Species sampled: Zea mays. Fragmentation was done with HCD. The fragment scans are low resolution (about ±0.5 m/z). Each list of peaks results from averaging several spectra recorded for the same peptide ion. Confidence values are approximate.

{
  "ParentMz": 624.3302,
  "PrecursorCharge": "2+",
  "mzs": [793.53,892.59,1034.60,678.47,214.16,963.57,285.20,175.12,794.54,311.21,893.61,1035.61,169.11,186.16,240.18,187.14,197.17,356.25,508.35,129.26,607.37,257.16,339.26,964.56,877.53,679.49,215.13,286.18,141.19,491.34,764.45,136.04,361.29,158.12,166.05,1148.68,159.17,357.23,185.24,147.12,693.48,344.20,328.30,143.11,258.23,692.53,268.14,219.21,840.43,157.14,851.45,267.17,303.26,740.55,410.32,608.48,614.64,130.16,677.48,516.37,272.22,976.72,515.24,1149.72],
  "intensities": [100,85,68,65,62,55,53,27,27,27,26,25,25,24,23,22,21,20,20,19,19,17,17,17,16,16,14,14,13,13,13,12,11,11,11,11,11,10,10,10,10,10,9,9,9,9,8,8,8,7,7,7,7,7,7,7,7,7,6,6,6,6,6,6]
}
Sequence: VNAAVDAVFWR
Confidence: high, 99%
PTMs: none; Molecular formula: C58H86N16O15; Backbone bonds with an ion: 10 of 10; Order not fixed by the main ion series: none
Annotated peaks: 157.14 -> y1-H2O, 158.12 -> y1-NH3, 159.17 -> imm W, 175.12 -> y1, 186.16 -> a2, 197.17 -> b2-NH3, 214.16 -> b2, 257.16 -> a3, 267.17 -> b3-H2O, 268.14 -> b3-NH3, 285.20 -> b3, 328.30 -> a4, 339.26 -> b4-NH3, 344.20 -> y2-NH3, 356.25 -> b4, 361.29 -> y2, 491.34 -> y3-NH3, 508.35 -> y3, 607.37 -> y4, 608.48 -> y4 M+1, 678.47 -> y5, 679.49 -> y5 M+1, 740.55 -> b8, 793.53 -> y6, 794.54 -> y6 M+1, 892.59 -> y7, 893.61 -> y7 M+1, 963.57 -> y8, 964.56 -> y8 M+1, 1034.60 -> y9, 1035.61 -> y9 M+1, 1148.68 -> y10, 1149.72 -> y10 M+1